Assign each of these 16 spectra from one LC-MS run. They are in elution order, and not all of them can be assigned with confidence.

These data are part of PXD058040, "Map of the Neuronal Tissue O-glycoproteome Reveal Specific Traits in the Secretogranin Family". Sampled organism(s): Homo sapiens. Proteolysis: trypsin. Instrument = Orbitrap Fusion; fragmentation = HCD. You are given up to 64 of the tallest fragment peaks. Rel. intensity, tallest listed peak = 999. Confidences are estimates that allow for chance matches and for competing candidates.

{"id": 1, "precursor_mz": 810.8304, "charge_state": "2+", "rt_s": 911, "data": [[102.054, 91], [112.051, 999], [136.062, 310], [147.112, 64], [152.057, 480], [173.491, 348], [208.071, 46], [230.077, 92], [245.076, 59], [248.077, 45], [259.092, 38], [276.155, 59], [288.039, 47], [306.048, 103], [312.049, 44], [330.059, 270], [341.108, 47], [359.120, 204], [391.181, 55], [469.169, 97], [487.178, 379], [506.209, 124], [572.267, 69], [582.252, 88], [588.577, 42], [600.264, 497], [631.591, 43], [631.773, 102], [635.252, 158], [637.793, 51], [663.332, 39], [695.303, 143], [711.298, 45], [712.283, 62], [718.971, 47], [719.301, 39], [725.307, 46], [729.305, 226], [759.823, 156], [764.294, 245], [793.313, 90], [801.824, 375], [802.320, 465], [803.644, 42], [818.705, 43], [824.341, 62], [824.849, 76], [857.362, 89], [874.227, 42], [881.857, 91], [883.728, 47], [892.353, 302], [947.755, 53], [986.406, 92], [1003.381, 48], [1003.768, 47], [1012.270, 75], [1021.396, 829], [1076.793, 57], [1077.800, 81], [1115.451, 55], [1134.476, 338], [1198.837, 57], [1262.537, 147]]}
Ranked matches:
#1 (+57.02)-DGEQIEQEEDDEK (0.50)
#2 D(+57.02)GEQIEQEEDDEK (0.15)
The fragments leave the site open.
Neutral mass: 1619.646 Da
Assigned peaks, assuming the first: 102.054 Imm-E; 147.112 y1; 230.077 b2; 245.076 internal ED; 259.092 internal EE; 276.155 y2; 341.108 b3-H2O; 359.120 b3; 391.181 y3; 469.169 b4-H2O; 487.178 b4; 506.209 y4; 572.267 a5; 582.252 b5-H2O; 600.264 b5; 631.773 y10++; 635.252 y5; 711.298 b6-H2O; 712.283 b6-NH3; 729.305 b6; 764.294 y6; 801.824 p-H2O++; 802.320 p-NH3++; 857.362 b7; 892.353 y7; 986.406 b8; 1003.381 y8-H2O; 1021.396 y8; 1115.451 b9; 1134.476 y9; 1262.537 y10

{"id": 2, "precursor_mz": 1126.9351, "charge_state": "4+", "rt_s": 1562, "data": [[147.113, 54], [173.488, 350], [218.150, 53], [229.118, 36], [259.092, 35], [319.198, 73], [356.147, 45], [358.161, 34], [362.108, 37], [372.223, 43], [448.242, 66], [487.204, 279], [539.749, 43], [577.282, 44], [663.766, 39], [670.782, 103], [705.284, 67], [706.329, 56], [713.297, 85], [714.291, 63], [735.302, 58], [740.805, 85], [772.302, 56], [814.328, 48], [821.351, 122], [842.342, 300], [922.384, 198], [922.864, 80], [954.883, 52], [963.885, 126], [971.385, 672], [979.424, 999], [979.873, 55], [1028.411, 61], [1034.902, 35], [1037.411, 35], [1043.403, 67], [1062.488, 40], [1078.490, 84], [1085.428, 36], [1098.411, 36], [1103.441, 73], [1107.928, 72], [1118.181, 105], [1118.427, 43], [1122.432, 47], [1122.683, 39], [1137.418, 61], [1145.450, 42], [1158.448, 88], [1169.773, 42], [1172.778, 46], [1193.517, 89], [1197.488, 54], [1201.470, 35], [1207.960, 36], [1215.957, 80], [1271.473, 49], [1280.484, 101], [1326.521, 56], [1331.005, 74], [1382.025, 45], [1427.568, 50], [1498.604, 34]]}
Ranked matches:
#1 VEEEPEEEPEETAEDTTEDTEQDEDEEM(+15.99)DVGTDEEEETA (0.90)
PTMs: oxidation on M28
Molecular formula: C176H262N40O96S
Neutral mass: 4503.711 Da
Order not shown by the fragments: V1-E2, P5-E6, P9-E10, E14-A39
Assigned peaks: 229.118 b2; 356.147 internal EEP; 358.161 b3; 487.204 b4; 713.297 b6; 842.342 b7; 971.385 b8; 1197.488 b10; 1326.521 b11; 1427.568 b12; 1498.604 b13

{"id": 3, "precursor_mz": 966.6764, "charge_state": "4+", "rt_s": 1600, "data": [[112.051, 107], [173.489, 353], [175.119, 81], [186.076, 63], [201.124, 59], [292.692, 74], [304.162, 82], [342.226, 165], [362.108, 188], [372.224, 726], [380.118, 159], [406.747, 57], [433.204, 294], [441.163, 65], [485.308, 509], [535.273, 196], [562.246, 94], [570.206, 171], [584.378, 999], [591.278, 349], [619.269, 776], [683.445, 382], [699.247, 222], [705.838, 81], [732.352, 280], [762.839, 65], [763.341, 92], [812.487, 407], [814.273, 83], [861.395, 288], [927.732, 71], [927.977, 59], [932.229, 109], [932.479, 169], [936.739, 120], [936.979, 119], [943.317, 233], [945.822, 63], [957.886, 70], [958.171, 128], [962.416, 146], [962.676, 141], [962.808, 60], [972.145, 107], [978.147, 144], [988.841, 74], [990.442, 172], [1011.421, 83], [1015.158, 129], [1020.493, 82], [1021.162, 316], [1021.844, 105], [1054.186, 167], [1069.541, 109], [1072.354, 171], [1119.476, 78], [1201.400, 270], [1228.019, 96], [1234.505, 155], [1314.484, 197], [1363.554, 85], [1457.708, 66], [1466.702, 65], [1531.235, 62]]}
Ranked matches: no reliable match
Neutral mass: 3862.676 Da

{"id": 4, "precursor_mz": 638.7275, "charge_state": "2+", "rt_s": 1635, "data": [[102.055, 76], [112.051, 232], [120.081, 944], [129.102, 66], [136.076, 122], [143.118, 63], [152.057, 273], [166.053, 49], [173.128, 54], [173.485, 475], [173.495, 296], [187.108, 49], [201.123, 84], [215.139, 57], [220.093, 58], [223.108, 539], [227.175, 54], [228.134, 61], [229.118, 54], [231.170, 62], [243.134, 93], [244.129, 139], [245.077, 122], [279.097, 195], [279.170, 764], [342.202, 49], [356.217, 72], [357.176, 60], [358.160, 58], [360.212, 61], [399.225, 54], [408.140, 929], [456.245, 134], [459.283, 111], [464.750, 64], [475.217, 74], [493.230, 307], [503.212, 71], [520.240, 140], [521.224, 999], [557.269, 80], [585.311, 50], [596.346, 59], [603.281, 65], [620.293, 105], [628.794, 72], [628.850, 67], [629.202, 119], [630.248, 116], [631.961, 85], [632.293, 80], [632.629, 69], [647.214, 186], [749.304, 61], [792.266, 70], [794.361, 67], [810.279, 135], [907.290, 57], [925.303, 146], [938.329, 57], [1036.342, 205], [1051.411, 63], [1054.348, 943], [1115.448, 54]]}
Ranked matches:
#1 EESDGEYDEFG (0.65)
Neutral mass: 1275.440 Da
Assigned peaks: 102.055 a1; 120.081 Imm-F; 136.076 Imm-Y; 223.108 y2; 408.140 internal EYD; 629.202 b6-H2O; 630.248 y5; 647.214 b6; 792.266 b7-H2O; 810.279 b7; 907.290 b8-H2O; 925.303 b8; 1036.342 b9-H2O; 1054.348 b9

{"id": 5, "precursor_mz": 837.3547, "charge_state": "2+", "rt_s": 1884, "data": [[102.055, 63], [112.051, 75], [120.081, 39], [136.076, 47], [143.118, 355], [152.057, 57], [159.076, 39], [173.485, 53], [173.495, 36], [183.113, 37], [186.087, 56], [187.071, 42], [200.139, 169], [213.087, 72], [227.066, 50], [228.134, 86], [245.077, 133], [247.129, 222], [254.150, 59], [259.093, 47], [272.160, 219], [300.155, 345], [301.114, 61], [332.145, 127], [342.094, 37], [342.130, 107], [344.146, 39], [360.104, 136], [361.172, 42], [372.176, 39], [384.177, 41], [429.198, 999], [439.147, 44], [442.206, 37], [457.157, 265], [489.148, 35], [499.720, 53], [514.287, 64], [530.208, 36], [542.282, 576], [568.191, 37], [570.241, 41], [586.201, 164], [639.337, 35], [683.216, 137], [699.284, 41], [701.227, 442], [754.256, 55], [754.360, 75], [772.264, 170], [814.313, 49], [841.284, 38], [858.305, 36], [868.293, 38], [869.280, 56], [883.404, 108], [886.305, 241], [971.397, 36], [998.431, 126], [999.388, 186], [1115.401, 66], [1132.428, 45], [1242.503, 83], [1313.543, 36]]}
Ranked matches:
#1 (+57.02)-LEELPDEDEDANLD (0.70)
Neutral mass: 1672.695 Da
Assigned peaks: 102.055 Imm-E; 143.118 a1; 159.076 internal DA-CO; 186.087 internal AN; 187.071 internal DA; 200.139 internal NL-CO; 213.087 internal PD; 227.066 internal DE-H2O; 228.134 internal NL; 245.077 internal DE; 247.129 y2; 259.093 internal EE; 272.160 a2; 300.155 b2; 301.114 internal DAN; 342.094 internal DED-H2O; 342.130 internal PDE; 344.146 y3-NH3; 360.104 internal DED; 361.172 y3; 372.176 internal EEL; 429.198 b3; 457.157 internal PDED; 489.148 internal DEDE; 514.287 a4; 530.208 y5-NH3; 542.282 b4; 586.201 internal PDEDE; 639.337 b5; 701.227 internal PDEDED; 754.360 b6; 883.404 b7; 998.431 b8; 1115.401 y10-NH3; 1132.428 y10; 1242.503 b10; 1313.543 b11

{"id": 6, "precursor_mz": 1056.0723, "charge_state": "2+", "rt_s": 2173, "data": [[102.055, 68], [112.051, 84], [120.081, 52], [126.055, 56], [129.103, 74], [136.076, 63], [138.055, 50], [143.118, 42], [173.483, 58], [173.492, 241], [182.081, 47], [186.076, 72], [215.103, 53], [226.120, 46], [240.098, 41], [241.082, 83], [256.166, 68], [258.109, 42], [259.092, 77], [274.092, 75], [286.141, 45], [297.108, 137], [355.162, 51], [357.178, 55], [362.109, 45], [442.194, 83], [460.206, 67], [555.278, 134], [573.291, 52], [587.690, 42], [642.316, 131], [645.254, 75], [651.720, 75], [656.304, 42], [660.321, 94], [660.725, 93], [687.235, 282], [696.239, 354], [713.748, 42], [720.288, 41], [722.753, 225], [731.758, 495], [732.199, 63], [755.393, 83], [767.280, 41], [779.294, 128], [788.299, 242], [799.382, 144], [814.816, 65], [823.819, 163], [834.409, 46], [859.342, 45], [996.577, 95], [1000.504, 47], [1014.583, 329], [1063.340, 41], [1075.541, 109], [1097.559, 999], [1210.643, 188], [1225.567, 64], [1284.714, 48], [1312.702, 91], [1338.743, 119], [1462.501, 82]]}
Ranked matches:
#1 (+57.02)-VSESLSLKLPPNVVEESAR (0.35)
Neutral mass: 2110.130 Da
Assigned peaks: 102.055 Imm-E; 129.103 a1; 226.120 b2-H2O; 355.162 b3-H2O; 442.194 b4-H2O; 460.206 b4; 555.278 b5-H2O; 573.291 b5; 642.316 b6-H2O; 660.321 b6; 755.393 b7-H2O; 996.577 b9-H2O; 1000.504 y9; 1014.583 b9; 1097.559 y10; 1210.643 y11; 1338.743 y12

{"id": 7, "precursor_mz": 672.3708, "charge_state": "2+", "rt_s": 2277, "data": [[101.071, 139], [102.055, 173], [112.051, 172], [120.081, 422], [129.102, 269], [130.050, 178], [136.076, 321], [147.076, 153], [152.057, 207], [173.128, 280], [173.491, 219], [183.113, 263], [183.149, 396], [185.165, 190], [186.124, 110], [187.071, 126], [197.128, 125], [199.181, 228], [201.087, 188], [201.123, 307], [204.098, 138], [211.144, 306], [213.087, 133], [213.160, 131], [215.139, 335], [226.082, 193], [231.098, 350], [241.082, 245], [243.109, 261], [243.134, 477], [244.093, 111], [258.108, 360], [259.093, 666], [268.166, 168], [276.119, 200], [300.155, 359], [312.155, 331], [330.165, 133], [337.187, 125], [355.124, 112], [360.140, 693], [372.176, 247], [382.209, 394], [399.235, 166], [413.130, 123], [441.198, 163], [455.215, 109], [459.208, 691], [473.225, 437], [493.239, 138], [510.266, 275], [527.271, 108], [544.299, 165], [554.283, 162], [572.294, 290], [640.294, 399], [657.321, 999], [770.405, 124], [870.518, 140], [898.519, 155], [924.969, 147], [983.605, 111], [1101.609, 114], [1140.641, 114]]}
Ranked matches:
#1 IEVGRFPVLEGQ (0.50)
Neutral mass: 1342.727 Da
Assigned peaks: 101.071 Imm-Q; 102.055 Imm-E; 120.081 Imm-F; 130.050 y1-NH3; 147.076 y1; 187.071 y2-NH3; 204.098 y2; 215.139 a2; 243.134 b2; 870.518 a8; 898.519 b8; 1101.609 y10; 1140.641 b10

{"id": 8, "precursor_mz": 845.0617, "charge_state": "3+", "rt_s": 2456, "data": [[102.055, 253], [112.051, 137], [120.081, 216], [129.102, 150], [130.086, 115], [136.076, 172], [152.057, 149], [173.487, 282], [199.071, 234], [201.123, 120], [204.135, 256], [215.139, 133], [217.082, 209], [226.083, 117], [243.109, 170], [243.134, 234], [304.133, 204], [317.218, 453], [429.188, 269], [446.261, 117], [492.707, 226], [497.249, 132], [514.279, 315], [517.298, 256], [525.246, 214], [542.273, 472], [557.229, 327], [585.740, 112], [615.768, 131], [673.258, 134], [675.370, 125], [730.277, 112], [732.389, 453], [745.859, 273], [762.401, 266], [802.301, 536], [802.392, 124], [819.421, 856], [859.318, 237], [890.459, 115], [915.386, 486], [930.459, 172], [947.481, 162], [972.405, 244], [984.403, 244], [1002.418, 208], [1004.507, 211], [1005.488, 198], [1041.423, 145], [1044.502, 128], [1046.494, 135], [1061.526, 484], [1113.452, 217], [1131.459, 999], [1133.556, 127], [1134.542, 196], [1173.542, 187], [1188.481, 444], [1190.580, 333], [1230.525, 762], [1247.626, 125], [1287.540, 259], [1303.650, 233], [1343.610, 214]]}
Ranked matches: unidentified
Neutral mass: 2532.163 Da

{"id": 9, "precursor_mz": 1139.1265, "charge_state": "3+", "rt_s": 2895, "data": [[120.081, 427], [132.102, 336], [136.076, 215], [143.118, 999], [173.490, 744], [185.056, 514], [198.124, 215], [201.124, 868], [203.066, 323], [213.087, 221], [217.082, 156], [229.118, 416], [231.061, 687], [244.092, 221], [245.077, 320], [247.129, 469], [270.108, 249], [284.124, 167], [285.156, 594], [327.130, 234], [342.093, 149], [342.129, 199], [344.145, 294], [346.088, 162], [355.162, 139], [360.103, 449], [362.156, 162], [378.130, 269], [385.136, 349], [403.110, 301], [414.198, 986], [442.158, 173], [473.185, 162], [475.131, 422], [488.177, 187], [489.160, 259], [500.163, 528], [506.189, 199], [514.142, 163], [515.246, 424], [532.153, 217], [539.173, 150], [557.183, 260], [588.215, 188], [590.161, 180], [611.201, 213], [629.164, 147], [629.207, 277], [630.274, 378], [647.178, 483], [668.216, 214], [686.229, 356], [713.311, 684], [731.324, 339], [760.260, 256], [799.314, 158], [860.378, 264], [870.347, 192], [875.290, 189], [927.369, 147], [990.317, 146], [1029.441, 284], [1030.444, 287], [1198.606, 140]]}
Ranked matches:
#1 WC(+57.02)C(+57.02)HC(+57.02)FPWC(+57.02)RGSGKSNVGTSGDHDDSAM(+15.99)K (0.35)
Neutral mass: 3414.358 Da
Assigned peaks: 120.081 Imm-F; 284.124 y5++

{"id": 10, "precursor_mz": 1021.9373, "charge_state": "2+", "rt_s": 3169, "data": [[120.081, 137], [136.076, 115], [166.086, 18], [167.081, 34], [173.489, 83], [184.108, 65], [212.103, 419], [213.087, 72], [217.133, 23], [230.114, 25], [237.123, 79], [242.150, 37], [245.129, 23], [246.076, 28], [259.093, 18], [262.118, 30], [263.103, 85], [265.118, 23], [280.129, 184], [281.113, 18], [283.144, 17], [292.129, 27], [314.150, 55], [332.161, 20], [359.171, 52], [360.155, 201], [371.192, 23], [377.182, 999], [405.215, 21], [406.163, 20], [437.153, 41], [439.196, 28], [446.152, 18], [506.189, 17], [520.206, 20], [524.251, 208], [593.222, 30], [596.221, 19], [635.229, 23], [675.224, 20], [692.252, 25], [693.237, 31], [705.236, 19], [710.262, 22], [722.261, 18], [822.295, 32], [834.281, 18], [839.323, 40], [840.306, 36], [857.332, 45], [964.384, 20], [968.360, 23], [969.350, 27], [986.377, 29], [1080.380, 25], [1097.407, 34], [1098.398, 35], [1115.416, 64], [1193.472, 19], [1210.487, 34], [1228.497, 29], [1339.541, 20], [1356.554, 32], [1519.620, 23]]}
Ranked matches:
#1 TYSEDNFEELQYFPNF (0.99)
PTMs: none
Molecular formula: C95H123N19O32
Neutral mass: 2041.860 Da
Order not shown by the fragments: T1-Y2, S3-D5
Assigned peaks: 120.081 Imm-F; 136.076 Imm-Y; 166.086 y1; 184.108 internal PN-CO; 212.103 internal PN; 217.133 internal FP-CO; 237.123 a2; 242.150 internal LQ; 245.129 internal FP; 259.093 internal EE; 262.118 y2-H2O; 263.103 y2-NH3; 265.118 b2; 280.129 y2; 292.129 internal QY; 359.171 y3-H2O; 360.155 y3-NH3; 371.192 internal ELQ; 377.182 y3; 405.215 internal LQY; 406.163 internal FEE; 439.196 internal QYF; 446.152 internal SEDN; 506.189 internal EDNF; 520.206 internal NFEE; 524.251 y4; 596.221 b5; 692.252 b6-H2O; 693.237 b6-NH3; 710.262 b6; 839.323 b7-H2O; 840.306 b7-NH3; 857.332 b7; 968.360 b8-H2O; 969.350 b8-NH3; 986.377 b8; 1097.407 b9-H2O; 1098.398 b9-NH3; 1115.416 b9; 1210.487 b10-H2O; 1228.497 b10; 1339.541 b11-NH3; 1356.554 b11; 1519.620 b12

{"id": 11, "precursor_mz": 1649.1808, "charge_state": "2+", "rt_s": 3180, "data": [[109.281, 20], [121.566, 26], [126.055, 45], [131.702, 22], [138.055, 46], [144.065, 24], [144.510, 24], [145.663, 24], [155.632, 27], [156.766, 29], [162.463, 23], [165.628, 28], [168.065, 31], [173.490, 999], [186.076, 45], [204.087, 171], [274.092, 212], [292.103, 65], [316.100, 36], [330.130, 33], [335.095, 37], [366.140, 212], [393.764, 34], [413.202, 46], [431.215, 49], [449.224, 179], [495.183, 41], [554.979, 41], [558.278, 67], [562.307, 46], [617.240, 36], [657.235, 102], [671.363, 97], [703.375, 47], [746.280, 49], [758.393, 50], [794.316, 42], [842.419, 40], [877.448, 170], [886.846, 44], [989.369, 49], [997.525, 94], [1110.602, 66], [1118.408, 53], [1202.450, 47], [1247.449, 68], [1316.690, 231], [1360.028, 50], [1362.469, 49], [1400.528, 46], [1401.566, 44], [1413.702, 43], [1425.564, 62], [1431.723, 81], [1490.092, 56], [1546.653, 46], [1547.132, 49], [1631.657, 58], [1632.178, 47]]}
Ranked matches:
#1 EAEGTEEGGEEEDDEEMDPQTIDSLIELST (0.90)
PTMs: none
Molecular formula: C132H205N31O65S
Neutral mass: 3296.347 Da
Order not shown by the fragments: E1-E3, G4-E6, G8-E10, D14-M17, P19-I22, D23-L25, E27-T30
Assigned peaks: 330.130 b3; 431.215 y4-H2O; 449.224 y4; 562.307 y5; 617.240 b6; 746.280 b7; 877.448 y8; 989.369 b10; 1118.408 b11; 1247.449 b12; 1316.690 y12; 1362.469 b13; 1413.702 y13-H2O; 1431.723 y13

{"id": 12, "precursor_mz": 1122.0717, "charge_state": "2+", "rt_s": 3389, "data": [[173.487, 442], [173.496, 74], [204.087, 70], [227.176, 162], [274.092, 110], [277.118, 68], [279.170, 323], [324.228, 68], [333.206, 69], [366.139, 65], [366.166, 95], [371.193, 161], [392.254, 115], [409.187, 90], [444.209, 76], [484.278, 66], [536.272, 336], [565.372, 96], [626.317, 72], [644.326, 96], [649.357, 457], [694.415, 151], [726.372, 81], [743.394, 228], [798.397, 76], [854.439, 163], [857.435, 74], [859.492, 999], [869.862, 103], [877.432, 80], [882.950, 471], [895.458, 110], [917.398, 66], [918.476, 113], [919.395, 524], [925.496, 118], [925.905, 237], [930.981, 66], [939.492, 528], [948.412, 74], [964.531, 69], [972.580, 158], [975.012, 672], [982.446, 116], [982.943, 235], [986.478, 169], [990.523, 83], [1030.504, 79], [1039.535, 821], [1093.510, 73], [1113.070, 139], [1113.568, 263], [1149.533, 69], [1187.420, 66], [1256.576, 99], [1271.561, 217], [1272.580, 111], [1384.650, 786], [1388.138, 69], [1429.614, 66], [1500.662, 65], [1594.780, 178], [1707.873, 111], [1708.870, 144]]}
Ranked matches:
#1 IANDNSLNHEYLPILGLAEF (0.90)
PTMs: none
Molecular formula: C102H155N25O32
Neutral mass: 2242.129 Da
Order not shown by the fragments: I1-Y11, P13-I14
Assigned peaks: 227.176 internal IL; 277.118 y2-H2O; 324.228 internal LPI; 366.166 y3; 371.193 internal GLAE; 536.272 y5; 565.372 internal PILGLA; 649.357 y6; 854.439 b15++; 859.492 y8; 882.950 b16++; 930.981 b17-NH3++; 939.492 b17++; 972.580 y9; 975.012 b18++; 1039.535 b19++; 1113.070 p-H2O++; 1113.568 p-NH3++; 1271.561 b11; 1384.650 b12; 1594.780 b14; 1707.873 b15; 1708.870 b15 isotope

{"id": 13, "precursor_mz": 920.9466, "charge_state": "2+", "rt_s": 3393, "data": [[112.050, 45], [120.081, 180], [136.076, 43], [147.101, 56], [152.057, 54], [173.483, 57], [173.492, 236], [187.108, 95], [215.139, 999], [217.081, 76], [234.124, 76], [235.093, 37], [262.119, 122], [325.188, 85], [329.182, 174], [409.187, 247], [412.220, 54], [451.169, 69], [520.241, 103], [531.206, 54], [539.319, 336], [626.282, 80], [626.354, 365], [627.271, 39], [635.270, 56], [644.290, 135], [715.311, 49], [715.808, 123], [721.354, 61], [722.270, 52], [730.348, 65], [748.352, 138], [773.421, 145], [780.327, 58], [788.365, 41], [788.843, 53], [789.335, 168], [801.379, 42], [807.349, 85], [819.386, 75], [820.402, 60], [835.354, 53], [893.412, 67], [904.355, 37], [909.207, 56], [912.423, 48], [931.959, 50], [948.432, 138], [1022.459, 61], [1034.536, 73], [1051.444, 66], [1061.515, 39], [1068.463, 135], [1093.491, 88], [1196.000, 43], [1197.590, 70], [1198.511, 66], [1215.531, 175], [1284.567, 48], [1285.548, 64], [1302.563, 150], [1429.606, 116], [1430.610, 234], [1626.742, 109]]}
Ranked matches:
#1 ATENDIYNFFSPLNPV (0.90)
PTMs: none
Molecular formula: C85H121N19O27
Neutral mass: 1839.879 Da
Order not shown by the fragments: A1-D5, N8-F9, P12-L13, P15-V16
Assigned peaks: 120.081 Imm-F; 136.076 Imm-Y; 215.139 y2; 234.124 internal NF-CO; 262.119 internal NF; 325.188 internal PLN; 329.182 y3; 409.187 internal NFF; 412.220 internal SPLN; 531.206 b5; 539.319 y5; 626.282 b6-H2O; 626.354 y6; 644.290 b6; 773.421 y7; 789.335 b7-H2O; 807.349 b7; 912.423 p-NH3++; 1034.536 y9; 1051.444 b9-NH3; 1068.463 b9; 1197.590 y10; 1198.511 b10-NH3; 1215.531 b10; 1285.548 b11-NH3; 1302.563 b11; 1626.742 b14

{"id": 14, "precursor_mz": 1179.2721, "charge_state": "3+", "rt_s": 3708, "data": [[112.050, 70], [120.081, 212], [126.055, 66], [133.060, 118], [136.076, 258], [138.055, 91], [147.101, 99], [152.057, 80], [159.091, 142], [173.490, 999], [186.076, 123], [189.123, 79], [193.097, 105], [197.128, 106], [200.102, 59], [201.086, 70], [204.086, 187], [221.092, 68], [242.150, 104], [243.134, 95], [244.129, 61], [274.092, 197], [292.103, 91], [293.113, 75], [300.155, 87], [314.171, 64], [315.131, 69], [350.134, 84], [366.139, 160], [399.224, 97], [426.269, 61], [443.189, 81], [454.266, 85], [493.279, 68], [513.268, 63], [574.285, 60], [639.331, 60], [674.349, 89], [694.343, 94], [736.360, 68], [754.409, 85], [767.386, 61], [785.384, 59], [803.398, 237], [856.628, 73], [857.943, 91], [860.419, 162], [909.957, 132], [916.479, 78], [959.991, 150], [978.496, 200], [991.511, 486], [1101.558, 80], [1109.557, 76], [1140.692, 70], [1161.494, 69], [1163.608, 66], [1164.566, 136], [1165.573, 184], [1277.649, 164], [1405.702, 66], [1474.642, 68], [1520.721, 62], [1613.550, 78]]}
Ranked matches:
#1 LIHEQDLEWLQQADVVVAEVTQPSLGVGYELG (0.90)
PTMs: none
Molecular formula: C159H247N39O52
Neutral mass: 3534.794 Da
Order not shown by the fragments: L1-E4, Q5-D6, L7-E8, A13-D14, V16-Q22, P23-L25, G26-E30, L31-G32
Assigned peaks: 136.076 Imm-Y; 159.091 Imm-W; 189.123 y2; 300.155 y3-H2O; 314.171 internal DVV; 315.131 internal QAD; 350.134 internal GYE; 399.224 internal VVAE; 443.189 internal QQAD; 454.266 internal PSLGV; 493.279 b4; 574.285 b9-NH3++; 639.331 b10++; 694.343 y7; 736.360 b6; 767.386 b12++; 860.419 b14++; 909.957 b15++; 978.496 b8; 991.511 y10; 1101.558 y11-H2O; 1164.566 b9; 1165.573 b9 isotope; 1277.649 b10; 1405.702 b11

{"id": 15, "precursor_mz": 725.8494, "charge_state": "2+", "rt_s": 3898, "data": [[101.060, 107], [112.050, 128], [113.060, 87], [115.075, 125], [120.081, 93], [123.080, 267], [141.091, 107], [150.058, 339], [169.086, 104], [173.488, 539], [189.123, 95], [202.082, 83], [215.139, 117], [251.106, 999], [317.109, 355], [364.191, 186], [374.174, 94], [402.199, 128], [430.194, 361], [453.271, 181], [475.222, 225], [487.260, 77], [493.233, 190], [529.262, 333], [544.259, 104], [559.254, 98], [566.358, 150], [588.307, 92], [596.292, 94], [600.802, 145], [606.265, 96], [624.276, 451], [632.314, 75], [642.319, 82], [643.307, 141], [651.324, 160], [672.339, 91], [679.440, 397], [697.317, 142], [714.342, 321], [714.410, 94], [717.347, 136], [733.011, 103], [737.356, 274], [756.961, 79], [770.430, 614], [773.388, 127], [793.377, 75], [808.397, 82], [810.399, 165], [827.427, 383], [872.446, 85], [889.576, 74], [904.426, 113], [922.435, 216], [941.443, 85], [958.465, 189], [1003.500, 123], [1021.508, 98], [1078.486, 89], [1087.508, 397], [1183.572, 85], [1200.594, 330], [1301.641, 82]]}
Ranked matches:
#1 SNDIVNAIMELTM (0.99)
PTMs: none
Molecular formula: C60H103N15O22S2
Neutral mass: 1449.684 Da
Order not shown by the fragments: S1-N2
Assigned peaks: 150.058 y1; 202.082 b2; 215.139 internal LT; 251.106 y2; 317.109 b3; 364.191 y3; 374.174 internal IME; 402.199 a4; 430.194 b4; 475.222 y4-H2O; 487.260 internal IMEL; 493.233 y4; 529.262 b5; 606.265 y5-H2O; 624.276 y5; 643.307 b6; 697.317 b7-NH3; 714.342 b7; 737.356 y6; 808.397 y7; 810.399 b8-NH3; 827.427 b8; 904.426 y8-H2O; 922.435 y8; 941.443 b9-NH3; 958.465 b9; 1003.500 y9-H2O; 1021.508 y9; 1087.508 b10; 1183.572 b11-NH3; 1200.594 b11; 1301.641 b12

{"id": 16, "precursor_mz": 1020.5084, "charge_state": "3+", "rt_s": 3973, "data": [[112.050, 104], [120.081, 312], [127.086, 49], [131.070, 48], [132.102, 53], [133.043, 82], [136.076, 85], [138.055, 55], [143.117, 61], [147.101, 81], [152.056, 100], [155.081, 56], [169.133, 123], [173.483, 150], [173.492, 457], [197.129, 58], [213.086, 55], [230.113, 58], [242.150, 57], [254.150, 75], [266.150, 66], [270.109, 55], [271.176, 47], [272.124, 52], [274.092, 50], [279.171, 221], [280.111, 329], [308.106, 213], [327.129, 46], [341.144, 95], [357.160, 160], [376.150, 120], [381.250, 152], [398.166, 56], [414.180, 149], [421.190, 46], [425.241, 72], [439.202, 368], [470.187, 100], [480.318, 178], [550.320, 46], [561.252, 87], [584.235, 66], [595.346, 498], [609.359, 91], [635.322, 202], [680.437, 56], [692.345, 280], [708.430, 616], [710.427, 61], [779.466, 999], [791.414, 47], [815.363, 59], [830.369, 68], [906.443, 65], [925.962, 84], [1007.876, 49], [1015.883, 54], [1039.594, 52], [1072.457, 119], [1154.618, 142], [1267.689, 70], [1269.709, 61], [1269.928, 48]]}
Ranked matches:
#1 (+57.02)-LPIVDIAPYDIGGPDQEFGVDVGPVC(+57.02)FL (0.75)
Neutral mass: 3058.503 Da
Assigned peaks: 120.081 Imm-F; 127.086 internal GP-CO; 132.102 y1; 133.043 Imm-C(cam); 136.076 Imm-Y; 143.117 a1; 155.081 internal GP; 169.133 internal PV-CO; 197.129 internal PV; 213.086 internal PD; 254.150 internal VGP; 270.109 internal GPD; 272.124 internal GVD; 279.171 y2; 280.111 internal C(+57.02)F-CO; 308.106 internal C(+57.02)F; 327.129 internal GGPD; 341.144 internal PDQ; 357.160 internal PVC(+57.02); 376.150 internal PYD; 381.250 b3; 398.166 internal GPDQ; 414.180 internal GPVC(+57.02); 421.190 y3-H2O; 425.241 internal PIVD; 439.202 y3; 470.187 internal PDQE; 480.318 b4; 595.346 b5; 609.359 internal PIVDIA; 635.322 y5; 680.437 a6; 692.345 y6; 708.430 b6; 779.466 b7; 791.414 y7; 906.443 y8; 1154.618 b10; 1267.689 b11